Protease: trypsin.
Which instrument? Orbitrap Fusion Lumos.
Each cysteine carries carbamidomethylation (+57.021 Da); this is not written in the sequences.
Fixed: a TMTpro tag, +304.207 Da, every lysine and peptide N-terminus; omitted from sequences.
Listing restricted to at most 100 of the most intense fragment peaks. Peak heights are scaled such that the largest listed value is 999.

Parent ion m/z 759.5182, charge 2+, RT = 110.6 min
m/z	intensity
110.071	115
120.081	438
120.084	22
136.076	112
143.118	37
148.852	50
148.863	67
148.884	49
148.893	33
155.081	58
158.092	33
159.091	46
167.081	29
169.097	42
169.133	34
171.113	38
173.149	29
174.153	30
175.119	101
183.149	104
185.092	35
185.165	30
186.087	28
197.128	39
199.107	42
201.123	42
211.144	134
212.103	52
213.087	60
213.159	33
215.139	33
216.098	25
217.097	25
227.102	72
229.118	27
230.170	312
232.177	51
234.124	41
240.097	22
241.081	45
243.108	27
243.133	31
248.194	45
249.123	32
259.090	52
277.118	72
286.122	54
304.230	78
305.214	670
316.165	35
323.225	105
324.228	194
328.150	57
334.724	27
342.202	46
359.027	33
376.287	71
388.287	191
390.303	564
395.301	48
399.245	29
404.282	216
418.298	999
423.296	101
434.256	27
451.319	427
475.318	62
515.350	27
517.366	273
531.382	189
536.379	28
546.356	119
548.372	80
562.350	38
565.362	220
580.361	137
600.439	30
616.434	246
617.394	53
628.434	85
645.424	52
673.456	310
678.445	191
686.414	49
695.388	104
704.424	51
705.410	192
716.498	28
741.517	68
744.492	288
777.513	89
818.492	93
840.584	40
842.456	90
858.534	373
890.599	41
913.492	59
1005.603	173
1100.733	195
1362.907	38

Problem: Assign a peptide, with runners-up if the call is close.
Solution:
* IPILVINK 0.99

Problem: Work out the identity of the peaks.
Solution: 305.214 = cleaved tag | 324.228 = internal-PIL | 390.303 = a1 | 418.298 = b1 | 423.296 = internal-PILV | 451.319 = y1 | 515.350 = b2 | 536.379 = internal-PILVI | 565.362 = y2 | 600.439 = a3 | 628.434 = b3 | 678.445 = y3 | 741.517 = b4 | 777.513 = y4 | 840.584 = b5 | 890.599 = y5 | 1100.733 = y7
Likely co-fragmented peptide: VLVGANFEEVAFDEK (3+, m/z 759.09): 517.366 = b2 | 580.361 = y2 | 616.434 = b3 | 673.456 = b4 | 695.388 = y3 | 744.492 = b5 | 842.456 = y4 | 858.534 = b6 | 913.492 = y5 | 1005.603 = b7